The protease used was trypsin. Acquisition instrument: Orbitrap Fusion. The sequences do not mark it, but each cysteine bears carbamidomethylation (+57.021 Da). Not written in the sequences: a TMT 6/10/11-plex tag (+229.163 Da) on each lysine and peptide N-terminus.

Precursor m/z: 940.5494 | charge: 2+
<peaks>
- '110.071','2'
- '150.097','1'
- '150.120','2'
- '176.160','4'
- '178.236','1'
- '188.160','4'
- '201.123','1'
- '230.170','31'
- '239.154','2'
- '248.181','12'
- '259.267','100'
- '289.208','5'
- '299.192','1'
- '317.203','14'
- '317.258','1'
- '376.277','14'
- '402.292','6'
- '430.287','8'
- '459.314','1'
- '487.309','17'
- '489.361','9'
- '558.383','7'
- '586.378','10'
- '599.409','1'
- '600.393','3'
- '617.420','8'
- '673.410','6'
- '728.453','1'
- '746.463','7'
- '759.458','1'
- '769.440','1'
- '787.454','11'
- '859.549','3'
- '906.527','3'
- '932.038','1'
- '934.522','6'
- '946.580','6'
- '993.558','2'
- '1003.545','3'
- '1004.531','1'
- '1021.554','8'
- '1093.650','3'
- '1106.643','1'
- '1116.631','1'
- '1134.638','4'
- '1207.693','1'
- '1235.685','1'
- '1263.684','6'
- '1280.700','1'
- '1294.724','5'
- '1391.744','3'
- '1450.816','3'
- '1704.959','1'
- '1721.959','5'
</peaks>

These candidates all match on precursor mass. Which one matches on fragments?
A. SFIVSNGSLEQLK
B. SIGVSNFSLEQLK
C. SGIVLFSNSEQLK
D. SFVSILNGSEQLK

Option B. Matched ions (b and y): 12 for A, 21 for B, 11 for C and 8 for D.

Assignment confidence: 99%
Identified fragments:
201.123  int. SL
230.170  tag ion
289.208  a1
317.203  b1
376.277  y1
402.292  a2
430.287  b2
459.314  a3
487.309  b3
489.361  y2
558.383  a4
586.378  b4
599.409  y3-18
600.393  y3-17
617.420  y3
673.410  b5
728.453  y4-18
746.463  y4
759.458  a6
769.440  b6-18
787.454  b6
859.549  y5
906.527  a7
932.038  p-17^2
934.522  b7
946.580  y6
993.558  a8
1003.545  b8-18
1004.531  b8-17
1021.554  b8
1093.650  y7
1106.643  a9
1116.631  b9-18
1134.638  b9
1207.693  y8
1235.685  a10
1263.684  b10
1294.724  y9
1391.744  b11
1450.816  y11